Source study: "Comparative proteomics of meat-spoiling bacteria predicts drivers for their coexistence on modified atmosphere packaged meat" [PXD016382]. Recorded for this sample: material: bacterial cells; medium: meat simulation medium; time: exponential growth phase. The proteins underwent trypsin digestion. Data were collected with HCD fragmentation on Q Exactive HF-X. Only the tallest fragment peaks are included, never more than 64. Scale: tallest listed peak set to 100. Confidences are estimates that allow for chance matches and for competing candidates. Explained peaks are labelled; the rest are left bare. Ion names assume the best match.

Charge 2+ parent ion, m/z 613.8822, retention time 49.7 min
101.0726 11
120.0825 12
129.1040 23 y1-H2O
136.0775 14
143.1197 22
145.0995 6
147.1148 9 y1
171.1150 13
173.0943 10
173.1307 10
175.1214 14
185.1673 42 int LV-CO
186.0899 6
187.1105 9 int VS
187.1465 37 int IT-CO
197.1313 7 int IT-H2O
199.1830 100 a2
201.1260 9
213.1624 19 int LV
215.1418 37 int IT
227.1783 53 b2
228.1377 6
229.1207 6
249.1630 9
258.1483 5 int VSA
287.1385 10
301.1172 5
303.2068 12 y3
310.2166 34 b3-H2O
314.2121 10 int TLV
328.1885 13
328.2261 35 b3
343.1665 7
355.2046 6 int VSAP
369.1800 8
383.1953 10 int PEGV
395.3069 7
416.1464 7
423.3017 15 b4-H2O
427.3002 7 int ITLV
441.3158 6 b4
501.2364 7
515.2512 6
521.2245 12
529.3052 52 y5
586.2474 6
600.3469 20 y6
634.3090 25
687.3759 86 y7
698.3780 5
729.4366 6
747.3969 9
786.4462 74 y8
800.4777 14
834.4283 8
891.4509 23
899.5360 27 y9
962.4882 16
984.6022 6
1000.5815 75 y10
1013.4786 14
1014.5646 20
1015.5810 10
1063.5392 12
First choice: LITLVSAPEGVK
Estimated confidence: almost certain, 99%
PTMs: none | Elemental formula: C56H99N13O17 | Intensity explained: 67% | Cleavages seen: 8 of 11 | Measured neutral mass: 1225.750 Da | Order taken from the database: P8-E9, G10-V11